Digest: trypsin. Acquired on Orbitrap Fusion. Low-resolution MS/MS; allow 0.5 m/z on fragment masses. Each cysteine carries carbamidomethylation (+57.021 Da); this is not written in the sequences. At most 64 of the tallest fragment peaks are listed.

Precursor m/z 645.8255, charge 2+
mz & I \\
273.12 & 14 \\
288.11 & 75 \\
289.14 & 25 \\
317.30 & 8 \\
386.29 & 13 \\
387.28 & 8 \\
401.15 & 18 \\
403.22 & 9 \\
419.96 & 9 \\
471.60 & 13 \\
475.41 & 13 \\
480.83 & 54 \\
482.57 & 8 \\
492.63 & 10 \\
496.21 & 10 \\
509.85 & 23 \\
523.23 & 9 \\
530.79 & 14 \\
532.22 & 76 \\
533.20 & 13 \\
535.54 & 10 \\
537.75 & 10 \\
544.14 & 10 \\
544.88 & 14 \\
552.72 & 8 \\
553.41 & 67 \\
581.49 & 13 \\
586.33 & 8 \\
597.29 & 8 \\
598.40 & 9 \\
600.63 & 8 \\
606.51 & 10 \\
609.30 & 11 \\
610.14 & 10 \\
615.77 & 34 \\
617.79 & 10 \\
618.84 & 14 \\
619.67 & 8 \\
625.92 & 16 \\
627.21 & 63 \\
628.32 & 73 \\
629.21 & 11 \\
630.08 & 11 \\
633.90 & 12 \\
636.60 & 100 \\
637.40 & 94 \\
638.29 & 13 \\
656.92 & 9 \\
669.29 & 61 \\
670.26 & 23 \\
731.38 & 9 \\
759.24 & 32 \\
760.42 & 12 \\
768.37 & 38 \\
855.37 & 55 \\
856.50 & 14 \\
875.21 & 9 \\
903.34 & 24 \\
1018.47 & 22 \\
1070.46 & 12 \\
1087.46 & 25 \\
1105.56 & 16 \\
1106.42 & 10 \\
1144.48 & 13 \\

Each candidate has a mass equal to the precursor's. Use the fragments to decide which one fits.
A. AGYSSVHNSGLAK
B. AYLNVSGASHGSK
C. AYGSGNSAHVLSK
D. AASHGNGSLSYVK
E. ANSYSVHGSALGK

Option E: ANSYSVHGSALGK.

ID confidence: almost certain
Peak labels: 636.60 (precursor-H2O++), 532.22 (y6), 553.41 (y11++), 669.29 (y7), 855.37 (y9), 768.37 (y8), 759.24 (b7), 1087.46 (b11), 903.34 (b9), 509.85 (y10++), 670.26 (y7 isotope), 1018.47 (y10), 1105.56 (y11), 856.50 (y9 isotope), 273.12 (b3), 533.20 (y6 isotope), 1144.48 (b12), 760.42 (b7 isotope), 1070.46 (b11-NH3), 1106.42 (y11 isotope), 523.23 (b5), 317.30 (y3)